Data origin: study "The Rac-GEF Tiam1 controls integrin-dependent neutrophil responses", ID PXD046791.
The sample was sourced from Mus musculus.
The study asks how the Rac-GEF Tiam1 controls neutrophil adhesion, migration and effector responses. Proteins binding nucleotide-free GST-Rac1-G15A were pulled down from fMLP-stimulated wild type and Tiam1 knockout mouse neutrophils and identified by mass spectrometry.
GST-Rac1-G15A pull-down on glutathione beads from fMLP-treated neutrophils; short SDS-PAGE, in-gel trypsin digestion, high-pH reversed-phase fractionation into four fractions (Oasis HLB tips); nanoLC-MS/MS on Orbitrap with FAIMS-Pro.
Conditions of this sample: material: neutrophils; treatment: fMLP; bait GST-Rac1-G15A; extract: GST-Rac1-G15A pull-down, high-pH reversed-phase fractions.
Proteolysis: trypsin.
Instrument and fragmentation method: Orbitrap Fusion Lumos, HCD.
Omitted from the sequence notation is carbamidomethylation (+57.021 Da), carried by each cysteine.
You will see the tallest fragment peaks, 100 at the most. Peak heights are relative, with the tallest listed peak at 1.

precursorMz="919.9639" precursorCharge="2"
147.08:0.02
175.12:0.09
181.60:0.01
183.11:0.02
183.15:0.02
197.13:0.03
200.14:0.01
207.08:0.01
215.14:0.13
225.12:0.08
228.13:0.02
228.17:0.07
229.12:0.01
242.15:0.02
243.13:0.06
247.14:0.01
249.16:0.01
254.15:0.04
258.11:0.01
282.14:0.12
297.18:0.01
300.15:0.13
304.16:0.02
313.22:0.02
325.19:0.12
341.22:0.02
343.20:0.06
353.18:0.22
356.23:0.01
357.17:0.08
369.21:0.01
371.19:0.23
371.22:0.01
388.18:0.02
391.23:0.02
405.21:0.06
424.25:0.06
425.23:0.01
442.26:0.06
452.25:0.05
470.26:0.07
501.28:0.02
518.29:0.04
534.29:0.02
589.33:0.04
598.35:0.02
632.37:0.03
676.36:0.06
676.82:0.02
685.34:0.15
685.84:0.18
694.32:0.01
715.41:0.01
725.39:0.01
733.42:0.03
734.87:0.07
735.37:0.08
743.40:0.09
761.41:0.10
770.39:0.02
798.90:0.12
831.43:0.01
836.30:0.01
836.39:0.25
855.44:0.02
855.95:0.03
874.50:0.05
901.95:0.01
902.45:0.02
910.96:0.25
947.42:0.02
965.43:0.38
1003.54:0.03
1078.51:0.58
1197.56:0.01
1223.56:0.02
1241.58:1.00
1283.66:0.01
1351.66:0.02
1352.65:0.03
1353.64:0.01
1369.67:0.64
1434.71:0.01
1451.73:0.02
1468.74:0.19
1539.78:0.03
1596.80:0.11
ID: EIGAVKYLECSALTQ(deam)R
P(correct): 0.99
Mods: deamidation on Q15
Chemical formula: C79H131N21O27S
Calculated monoisotopic mass: 1837.9244 Da
Share of listed intensity explained: 90%
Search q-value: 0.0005
Taxon: Mus musculus
Observed mass: 1837.913 Da
Assignments: {"175.12": "y1", "304.16": "y2", "405.21": "y3", "518.29": "y4", "589.33": "y5", "676.36": "y6", "836.39": "y7", "965.43": "y8", "1078.51": "y9", "1241.58": "y10", "1369.67": "y11", "685.34": "y11^2", "1468.74": "y12", "734.87": "y12^2", "1539.78": "y13", "770.39": "y13^2", "1596.80": "y14", "798.90": "y14^2", "855.44": "y15^2", "243.13": "b2", "300.15": "b3", "371.19": "b4", "470.26": "b5", "598.35": "b6", "761.41": "b7", "874.50": "b8", "1003.54": "b9", "1434.71": "b13", "388.18": "y3-17", "947.42": "y8-18", "1223.56": "y10-18", "1351.66": "y11-18", "1352.65": "y11-17", "676.82": "y11-17^2", "225.12": "b2-18", "282.14": "b3-18", "353.18": "b4-18", "452.25": "b5-18", "743.40": "b7-18", "215.14": "a2", "343.20": "a4", "442.26": "a5", "733.42": "a7", "910.96": "prec-18^2", "228.13": "int(GAV)", "228.17": "int(VK)", "242.15": "int(IGA)", "341.22": "int(IGAV)", "356.23": "int(GAVK)", "391.23": "int(VKY)", "534.29": "int(KYLE)", "685.84": "y11^2 M+1", "735.37": "y12^2 M+1", "855.95": "y15^2 M+1"}